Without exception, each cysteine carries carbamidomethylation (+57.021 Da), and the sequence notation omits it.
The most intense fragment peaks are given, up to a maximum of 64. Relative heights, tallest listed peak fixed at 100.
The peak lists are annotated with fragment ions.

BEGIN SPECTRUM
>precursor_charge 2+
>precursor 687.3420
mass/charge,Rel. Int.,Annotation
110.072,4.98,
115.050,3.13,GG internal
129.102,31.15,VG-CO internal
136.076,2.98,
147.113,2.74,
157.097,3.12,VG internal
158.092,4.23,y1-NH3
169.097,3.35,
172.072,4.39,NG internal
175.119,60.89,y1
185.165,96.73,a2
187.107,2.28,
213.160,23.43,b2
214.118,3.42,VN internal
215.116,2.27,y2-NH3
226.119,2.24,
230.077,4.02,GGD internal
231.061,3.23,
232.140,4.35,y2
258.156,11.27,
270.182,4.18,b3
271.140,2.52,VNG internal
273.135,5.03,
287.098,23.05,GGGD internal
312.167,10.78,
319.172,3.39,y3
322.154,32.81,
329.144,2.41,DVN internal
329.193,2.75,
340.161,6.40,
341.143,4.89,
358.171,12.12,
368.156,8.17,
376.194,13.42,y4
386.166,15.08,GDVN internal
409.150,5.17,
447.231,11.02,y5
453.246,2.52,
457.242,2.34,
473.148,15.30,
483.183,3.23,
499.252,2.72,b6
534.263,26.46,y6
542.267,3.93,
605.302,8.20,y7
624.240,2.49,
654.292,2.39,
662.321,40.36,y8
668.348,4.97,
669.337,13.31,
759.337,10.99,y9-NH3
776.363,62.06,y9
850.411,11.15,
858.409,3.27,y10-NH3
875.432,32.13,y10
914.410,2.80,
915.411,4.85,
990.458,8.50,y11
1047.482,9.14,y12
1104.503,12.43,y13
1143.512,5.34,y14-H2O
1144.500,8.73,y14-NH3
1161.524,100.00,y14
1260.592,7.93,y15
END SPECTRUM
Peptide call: IVGGGDVNGASAGSGR 99%
Chemical formula: C54H92N20O22; Calculated monoisotopic mass: 1372.6695 Da; Precursor error: -0.0 ppm; Share of listed intensity explained: 77%; Backbone bonds with an ion: 15 of 15; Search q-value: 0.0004; Neutral mass: 1372.669 Da; Residues the ladder does not order: none

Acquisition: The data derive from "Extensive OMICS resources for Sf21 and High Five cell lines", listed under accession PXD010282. The study's record names Spodoptera frugiperda and Trichoplusia ni. Sample details: strain: Sf21; material: cells; extract: tryptic peptides, high pH reversed-phase prefractionated; method: MaxQuant Andromeda peak list, HCD FTMS. Digestion: trypsin. These are deconvoluted peaks, so an ion of higher charge, the precursor included, can appear at its 1+ m/z.